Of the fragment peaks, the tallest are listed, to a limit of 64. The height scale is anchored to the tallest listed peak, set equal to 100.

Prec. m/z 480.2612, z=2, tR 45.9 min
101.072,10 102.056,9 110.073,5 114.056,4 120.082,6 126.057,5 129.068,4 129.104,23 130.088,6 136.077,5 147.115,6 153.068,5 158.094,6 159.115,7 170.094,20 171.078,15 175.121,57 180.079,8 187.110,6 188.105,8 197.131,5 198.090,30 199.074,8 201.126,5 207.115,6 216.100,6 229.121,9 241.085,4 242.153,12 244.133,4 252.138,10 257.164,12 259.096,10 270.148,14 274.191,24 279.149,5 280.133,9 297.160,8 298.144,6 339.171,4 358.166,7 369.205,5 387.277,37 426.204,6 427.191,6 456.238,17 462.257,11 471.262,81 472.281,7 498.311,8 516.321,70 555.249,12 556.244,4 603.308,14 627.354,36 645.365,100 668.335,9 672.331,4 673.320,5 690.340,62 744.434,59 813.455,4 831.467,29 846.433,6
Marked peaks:
ion	m/z
a1	101.072
E immonium	102.056
y1-17	158.094
SV-28 internal	159.115
y1	175.121
SV internal	187.110
a2	188.105
b2-18	198.090
b2-17	199.074
VE-28 internal	201.126
b2	216.100
VE internal	229.121
EE-18 internal	241.085
y2-17	257.164
EE internal	259.096
y2	274.191
b3-18	297.160
b3-17	298.144
VEE internal	358.166
y3	387.277
b4-18	426.204
b4-17	427.191
p-18^2+	471.262
y4-18	498.311
y4	516.321
b5-18	555.249
y5-18	627.354
y5	645.365
b6-18	668.335
y6	744.434
y7-18	813.455
y7	831.467
Putative IDs:
#1 QSVEEIVR (prob. 99%)
Mods: none; Chemical formula: C40H70N12O15; Calculated mass: 958.5084 Da; Precursor mass error: -0.5 ppm; Intensity explained: 69%; Cleavages seen: 7 of 7; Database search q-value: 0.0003; Order not fixed by the main ion series: none

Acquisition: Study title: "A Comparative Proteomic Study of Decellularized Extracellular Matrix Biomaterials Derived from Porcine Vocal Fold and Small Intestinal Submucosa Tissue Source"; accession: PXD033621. This sample is of Sus scrofa origin. Conditions of this sample: material: small intestinal submucosa; treatment: decellularized (commercial). Peptides were produced with trypsin as the protease. Instrument | Orbitrap Fusion.